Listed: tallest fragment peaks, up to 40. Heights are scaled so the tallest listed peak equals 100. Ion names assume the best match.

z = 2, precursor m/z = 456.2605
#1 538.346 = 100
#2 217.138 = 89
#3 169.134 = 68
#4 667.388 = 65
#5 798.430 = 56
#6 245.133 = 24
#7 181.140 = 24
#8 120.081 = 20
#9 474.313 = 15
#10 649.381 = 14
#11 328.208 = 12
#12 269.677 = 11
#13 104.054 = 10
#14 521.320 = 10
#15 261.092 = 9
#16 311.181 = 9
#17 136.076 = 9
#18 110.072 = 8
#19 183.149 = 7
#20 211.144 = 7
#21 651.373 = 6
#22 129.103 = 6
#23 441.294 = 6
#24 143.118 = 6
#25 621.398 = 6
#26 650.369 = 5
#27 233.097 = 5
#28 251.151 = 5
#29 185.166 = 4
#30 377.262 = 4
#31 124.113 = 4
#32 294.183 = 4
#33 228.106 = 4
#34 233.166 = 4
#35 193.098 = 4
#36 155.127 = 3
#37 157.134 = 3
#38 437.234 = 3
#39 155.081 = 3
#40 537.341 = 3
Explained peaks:
| m/z | ion |
|---|---|
| 104.054 | Imm-M |
| 120.081 | Imm-F |
| 181.140 | y1 |
| 183.149 | int. PL-CO |
| 211.144 | int. PL |
| 217.138 | a2 |
| 233.097 | int. ME-CO |
| 245.133 | b2 |
| 261.092 | int. ME |
| 269.677 | y4²⁺ |
| 311.181 | y2-NH3 |
| 328.208 | y2 |
| 441.294 | y3 |
| 521.320 | y4-NH3 |
| 538.346 | y4 |
| 649.381 | y5-H2O |
| 650.369 | y5-NH3 |
| 667.388 | y5 |
| 798.430 | y6 |
Candidate: IMEPLFR[Label:13C(6)]
Reliability: firm, 99%
Mods: a heavy SILAC label on R7; Formula: C36[13C]6H68N10O10S; Bonds covered: 6 of 6; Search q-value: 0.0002; Source protein: Serine/threonine-protein phosphatase 2A 56 kDa regulatory subunit gamma isoform (PPP2R5C, Q13362); Order not fixed by the main ion series: none

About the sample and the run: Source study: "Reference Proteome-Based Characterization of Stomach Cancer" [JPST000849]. The sample is from Homo sapiens. Sample details: strain: SNU-16; material: cells; health: stomach cancer; fraction: fraction 6. Proteins were subjected to digestion with trypsin. Fragmentation by HCD; spectra measured on Q Exactive.